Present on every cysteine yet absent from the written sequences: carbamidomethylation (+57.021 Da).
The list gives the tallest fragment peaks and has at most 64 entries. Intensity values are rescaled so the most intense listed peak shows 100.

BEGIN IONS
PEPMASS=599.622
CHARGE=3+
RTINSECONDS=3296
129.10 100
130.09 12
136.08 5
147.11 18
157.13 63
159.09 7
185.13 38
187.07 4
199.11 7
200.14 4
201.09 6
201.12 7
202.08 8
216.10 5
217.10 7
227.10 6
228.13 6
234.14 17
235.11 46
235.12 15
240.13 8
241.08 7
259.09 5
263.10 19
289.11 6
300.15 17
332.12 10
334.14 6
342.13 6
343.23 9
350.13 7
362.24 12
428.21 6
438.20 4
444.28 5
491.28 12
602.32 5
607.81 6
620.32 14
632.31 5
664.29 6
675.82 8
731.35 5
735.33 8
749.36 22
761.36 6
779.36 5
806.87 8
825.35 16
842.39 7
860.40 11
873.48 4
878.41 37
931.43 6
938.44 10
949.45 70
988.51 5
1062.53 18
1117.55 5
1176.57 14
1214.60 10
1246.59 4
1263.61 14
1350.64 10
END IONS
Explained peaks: 147.11 (y1 +K); 234.14 (y2 +S); 362.24 (y3 +K); 491.28 (y4 +E); 620.32 (y5 +E); 749.36 (y6 +E); 878.41 (y7 +E); 949.45 (y8 +A); 1062.53 (y9 +L); 1176.57 (y10 +N); 1263.61 (y11 +S); 632.31 (y11++); 1350.64 (y12 +S); 675.82 (y12++); 806.87 (y14++ +DF); 842.39 (y15++ +A); 185.13 (b2 +IA); 300.15 (b3 +D); 735.33 (b7); 129.10 (y1-H2O); 130.09 (y1-NH3); 602.32 (y5-H2O); 731.35 (y6-H2O); 860.40 (y7-H2O); 931.43 (y8-H2O); 1246.59 (y11-NH3); 157.13 (a2); 187.07 (int. AD); 200.14 (int. NL-CO); 201.09 (int. AE); 202.08 (int. SN); 217.10 (int. FS-H2O); 228.13 (int. NL); 235.11 (int. FS); 241.08 (int. EE-H2O); 259.09 (int. EE); 263.10 (int. DF); 289.11 (int. SSN); 332.12 (int. DFS-H2O); 334.14 (int. ADF); 350.13 (int. DFS); 428.21 (int. NLAE)
Peptide matches:
#1 IADFSSNLAEEEEKSK: confident
Chemical formula: C76H121N19O31
Explained intensity: 82%
Bond coverage: 15 of 15
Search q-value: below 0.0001
Organism: Dicentrarchus labrax
Residues the ladder does not order: none
Apparently also in the isolation window: LKPHLM(ox)SQDIPEDWDKTPVK [z=4] - 343.23 (y3); 444.28 (y4); 873.48 (y7); 988.51 (y8); 1117.55 (y9); 1214.60 (y10)

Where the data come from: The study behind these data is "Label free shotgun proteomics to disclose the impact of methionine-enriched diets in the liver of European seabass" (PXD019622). The biological material was derived from Dicentrarchus labrax. Digestion protease: trypsin. Instrument of acquisition: Q Exactive.